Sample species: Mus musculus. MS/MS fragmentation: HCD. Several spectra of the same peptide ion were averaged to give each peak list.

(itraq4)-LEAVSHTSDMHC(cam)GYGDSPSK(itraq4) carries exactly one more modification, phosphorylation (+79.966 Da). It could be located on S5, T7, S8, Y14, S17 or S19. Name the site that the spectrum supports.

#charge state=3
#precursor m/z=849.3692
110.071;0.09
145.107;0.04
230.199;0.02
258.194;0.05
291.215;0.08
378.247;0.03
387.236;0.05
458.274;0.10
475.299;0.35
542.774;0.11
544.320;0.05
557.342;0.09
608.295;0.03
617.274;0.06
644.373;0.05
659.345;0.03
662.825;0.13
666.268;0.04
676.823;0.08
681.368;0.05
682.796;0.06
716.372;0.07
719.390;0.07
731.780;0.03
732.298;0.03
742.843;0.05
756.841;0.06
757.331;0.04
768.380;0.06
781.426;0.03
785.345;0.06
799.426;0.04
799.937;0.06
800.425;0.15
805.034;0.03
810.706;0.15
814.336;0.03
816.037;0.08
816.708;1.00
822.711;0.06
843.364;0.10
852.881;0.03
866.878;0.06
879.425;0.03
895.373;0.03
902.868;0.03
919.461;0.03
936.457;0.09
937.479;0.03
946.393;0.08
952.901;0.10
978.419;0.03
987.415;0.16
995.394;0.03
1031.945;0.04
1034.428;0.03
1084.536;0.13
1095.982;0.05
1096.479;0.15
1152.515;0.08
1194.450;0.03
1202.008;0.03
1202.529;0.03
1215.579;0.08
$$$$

Looking at y2 at 378.247 and y3 at 475.299, the match is with S17, not with S19. Modification at S17 explains y5 at 757.331, b14++ at 866.878 and b16++ at 952.901; modification at Y14 does not. Evidence: b9++ at 542.774, b16++ at 952.901 and b9 at 1084.536. Fits S17. Does not fit S8. The modification is on S17: (itraq4)-LEAVSHTSDMHC(cam)GYGDS(ph)PSK(itraq4).

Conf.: 0.99
Explained peaks: [(816.71, "parent-H3PO4+++"), (475.30, "y3"), (987.42, "b17-H3PO4++"), (1096.48, "y9-H3PO4"), (1084.54, "b9"), (542.77, "b9++"), (952.90, "b16++"), (458.27, "b3"), (843.36, "parent-H2O+++"), (557.34, "b4"), (936.46, "y8-H3PO4"), (110.07, "Imm-H"), (291.22, "y1"), (676.82, "b11++"), (1215.58, "b10"), (946.39, "y16-H3PO4++"), (716.37, "y6-H3PO4"), (756.84, "b12++"), (682.80, "y11-H3PO4++"), (866.88, "b14++"), (617.27, "y10-H3PO4++"), (785.35, "b13++"), (544.32, "y4-H3PO4"), (387.24, "b2"), (258.19, "b1"), (644.37, "b5"), (1095.98, "y19-H3PO4++"), (757.33, "y5"), (666.27, "y10++"), (145.11, "whole tag"), (378.25, "y2"), (731.78, "y11++"), (1034.43, "y8"), (879.43, "y7-H3PO4"), (608.30, "b10++"), (902.87, "y15-H3PO4++"), (659.35, "y5-H3PO4"), (814.34, "y6"), (1194.45, "y9"), (781.43, "b6"), (995.39, "y16++"), (230.20, "a1")]